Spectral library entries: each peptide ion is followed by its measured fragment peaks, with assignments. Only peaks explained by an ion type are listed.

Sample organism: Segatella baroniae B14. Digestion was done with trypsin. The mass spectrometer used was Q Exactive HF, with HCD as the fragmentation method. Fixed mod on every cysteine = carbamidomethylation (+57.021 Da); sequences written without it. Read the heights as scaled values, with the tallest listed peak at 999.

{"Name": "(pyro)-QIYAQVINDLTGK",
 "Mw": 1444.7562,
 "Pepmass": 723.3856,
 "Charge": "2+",
 "MZ": [129.102, 130.086, 136.076, 200.104, 235.107, 305.181, 343.160, 388.185, 459.223, 533.296, 647.331, 686.355, 760.419, 859.484, 970.518, 987.551],
 "relInt": [168, 101, 999, 137, 126, 210, 126, 402, 367, 127, 320, 141, 579, 612, 240, 121],
 "assignment": ["y1-H2O", "y1-NH3", "imm(Y)", "int AQ", "int YA", "y3", "int IND", "b3", "b4", "y5", "y6", "b6", "y7", "y8", "y9-NH3", "y9"]}
Confidence: 99%